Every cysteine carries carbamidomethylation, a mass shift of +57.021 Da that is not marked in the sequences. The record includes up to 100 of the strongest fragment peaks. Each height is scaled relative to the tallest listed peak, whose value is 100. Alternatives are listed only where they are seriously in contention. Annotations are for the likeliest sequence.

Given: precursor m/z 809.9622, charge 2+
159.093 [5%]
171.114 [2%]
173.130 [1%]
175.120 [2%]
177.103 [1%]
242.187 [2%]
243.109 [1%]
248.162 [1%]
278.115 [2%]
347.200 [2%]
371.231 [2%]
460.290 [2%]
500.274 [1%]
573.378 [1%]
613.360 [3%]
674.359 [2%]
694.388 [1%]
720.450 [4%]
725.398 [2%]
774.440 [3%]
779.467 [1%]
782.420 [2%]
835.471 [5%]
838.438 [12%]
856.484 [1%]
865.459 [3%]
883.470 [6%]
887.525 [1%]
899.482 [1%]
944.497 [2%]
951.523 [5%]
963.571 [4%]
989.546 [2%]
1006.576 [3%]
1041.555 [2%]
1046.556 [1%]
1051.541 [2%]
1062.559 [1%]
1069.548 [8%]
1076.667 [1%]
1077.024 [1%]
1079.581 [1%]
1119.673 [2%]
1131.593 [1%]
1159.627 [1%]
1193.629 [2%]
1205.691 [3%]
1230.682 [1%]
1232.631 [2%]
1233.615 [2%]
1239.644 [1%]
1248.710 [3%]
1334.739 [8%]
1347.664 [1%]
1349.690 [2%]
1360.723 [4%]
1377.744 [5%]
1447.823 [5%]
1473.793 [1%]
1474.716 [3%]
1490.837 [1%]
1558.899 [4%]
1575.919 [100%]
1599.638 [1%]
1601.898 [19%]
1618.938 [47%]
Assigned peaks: {"175.120": "y(1)", "347.200": "y(3)", "460.290": "y(4)", "573.378": "y(5)", "720.450": "y(6)", "835.471": "y(7)", "1006.576": "y(8)", "1119.673": "y(9)", "1248.710": "y(10)", "1377.744": "y(11)", "1490.837": "y(12)", "242.187": "b(2)", "371.231": "b(3)", "500.274": "b(4)", "613.360": "b(5)", "899.482": "b(7)", "1046.556": "b(8)", "1159.627": "b(9)", "989.546": "y(8)-NH3", "1230.682": "y(10)-H2O", "1360.723": "y(11)-NH3", "1473.793": "y(12)-NH3"}
Suggested sequence: KIEEIK[+43.0058]DFLLTAR
Confidence in the match: weak
Next best: n/a
Observed mass: 1617.910 Da

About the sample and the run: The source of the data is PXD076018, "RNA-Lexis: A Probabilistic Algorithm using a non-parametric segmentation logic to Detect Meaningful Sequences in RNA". Sample organism: Homo sapiens. The digestion used trypsin. Tandem mass spectra were obtained on Orbitrap Exploris 480. These are deconvoluted peaks, so an ion of higher charge, the precursor included, can appear at its 1+ m/z.